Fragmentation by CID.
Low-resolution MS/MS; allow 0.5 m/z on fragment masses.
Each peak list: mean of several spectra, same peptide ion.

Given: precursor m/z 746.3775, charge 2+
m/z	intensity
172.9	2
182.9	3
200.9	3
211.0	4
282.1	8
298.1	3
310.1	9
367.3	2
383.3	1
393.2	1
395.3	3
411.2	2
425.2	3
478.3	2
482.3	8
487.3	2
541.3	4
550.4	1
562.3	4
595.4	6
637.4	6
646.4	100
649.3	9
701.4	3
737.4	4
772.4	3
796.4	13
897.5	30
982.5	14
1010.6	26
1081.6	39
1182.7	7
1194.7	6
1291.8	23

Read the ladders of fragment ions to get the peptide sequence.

For precursor m/z 746.3775 and charge 2+: neutral mass 1490.740 Da.

Beginning at water plus a proton (19.018), read the y ions from the C-terminus:
y2 310.1: +291.1 = a gap that fits K/Q + Y (order open)
y3 425.2: +115.1 = D
y4 562.3: +137.1 = H
y5 649.3: +87.0 = S
y6 796.4: +147.1 = F
y7 897.5: +101.1 = T
y8 1010.6: +113.1 = L/I
y9 1081.6: +71.0 = A
y10 1194.7: +113.1 = L/I
y11 1291.8: +97.1 = P
Final y -> MH+: 199.9 = a gap that fits A + E, or C + P, or L/I + S, or T + V (order open)

b series read N-terminus first; origin at a proton (1.007):
b ion 298.1: +297.1 = a gap, left open
b ion 411.2: +113.1 = L/I
b ion 482.3: +71.1 = A
b ion 595.4: +113.1 = L/I
b ion 1182.7: +587.3 = a gap, left open
Step from the final b ion to the whole peptide (MH+ - H2O): 291.0 = a gap that fits K/Q + Y (order open)

So far the sequence reads <gap 199.9>PLALTFSHD<gap 291.1>, with masses in place of the unread parts. L is written for L/I.

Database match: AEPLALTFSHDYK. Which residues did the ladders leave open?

AE accounts for the 199.9 gap (calc. 200.080).
YK accounts for the 291.1 gap (calc. 291.158).
Calculated mass 1490.741 Da; observed 1490.740 Da.

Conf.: secure, 99%
Peak assignments:
ion	m/z
y2	310.1
y3	425.2
y4	562.3
y5	649.3
y6	796.4
y7	897.5
y8	1010.6
y9	1081.6
y9²⁺	541.3
y10	1194.7
y11	1291.8
y11²⁺	646.4
b3	298.1
b4	411.2
b5	482.3
b6	595.4
b11	1182.7
y11-H2O²⁺	637.4
b4-H2O	393.2
a4	383.3
p-H2O²⁺	737.4